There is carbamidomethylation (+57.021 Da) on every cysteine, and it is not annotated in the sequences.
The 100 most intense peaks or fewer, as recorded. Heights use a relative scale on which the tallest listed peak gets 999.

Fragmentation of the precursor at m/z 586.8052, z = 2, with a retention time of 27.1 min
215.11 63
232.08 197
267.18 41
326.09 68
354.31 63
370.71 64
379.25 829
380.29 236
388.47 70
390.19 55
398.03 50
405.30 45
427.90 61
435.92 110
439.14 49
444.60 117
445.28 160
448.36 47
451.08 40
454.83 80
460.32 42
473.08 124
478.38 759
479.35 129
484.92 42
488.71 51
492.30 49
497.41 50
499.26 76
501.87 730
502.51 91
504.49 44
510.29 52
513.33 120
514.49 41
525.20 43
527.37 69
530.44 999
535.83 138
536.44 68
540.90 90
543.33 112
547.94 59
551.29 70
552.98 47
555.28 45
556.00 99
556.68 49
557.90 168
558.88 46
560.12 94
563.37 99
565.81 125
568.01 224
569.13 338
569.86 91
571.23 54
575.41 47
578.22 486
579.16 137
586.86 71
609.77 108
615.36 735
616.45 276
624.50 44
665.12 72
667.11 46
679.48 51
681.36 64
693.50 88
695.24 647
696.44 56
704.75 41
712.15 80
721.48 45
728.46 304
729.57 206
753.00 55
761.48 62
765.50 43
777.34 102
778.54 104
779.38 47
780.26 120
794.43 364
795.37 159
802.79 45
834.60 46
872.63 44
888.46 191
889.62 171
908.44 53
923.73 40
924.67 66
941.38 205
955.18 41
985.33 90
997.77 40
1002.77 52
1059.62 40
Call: IGNCLHVFGR
Assignment confidence: 99%
Modified residues: only the fixed ones | Calculated mass: 1171.5920 Da | Intensity explained: 56% | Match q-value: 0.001 | Organism: Trypanosoma brucei | Measured neutral mass: 1171.596 Da | Stretches of unproven order: G9-R10
Matched peaks: 215.11 -> y2-NH3 | 232.08 -> y2 | 267.18 -> b3-H2O | 379.25 -> y3 | 380.29 -> y3 iso1 | 445.28 -> b4 | 460.32 -> y4-H2O | 478.38 -> y4 | 479.35 -> y4 iso1 | 501.87 -> y8++ | 530.44 -> y9++ | 578.22 -> precursor-H2O++ | 615.36 -> y5 | 616.45 -> y5 iso1 | 695.24 -> b6 | 696.44 -> b6 iso1 | 728.46 -> y6 | 777.34 -> b7-NH3 | 794.43 -> b7 | 795.37 -> b7 iso1 | 888.46 -> y7 | 941.38 -> b8 | 1059.62 -> y9

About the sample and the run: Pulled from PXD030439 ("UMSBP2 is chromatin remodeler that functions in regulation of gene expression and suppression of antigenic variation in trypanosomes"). The sample analysed here came from Trypanosoma brucei. Recorded for this sample: material: cell lysate; treatment: affinity pull-down with TbUMSBP2 bait; extract: high-salt eluate, SDS-PAGE gel band, tryptic digest. The proteins had been digested by trypsin. These are CID spectra acquired on LTQ Orbitrap. Fragment m/z values are accurate only to about 0.5.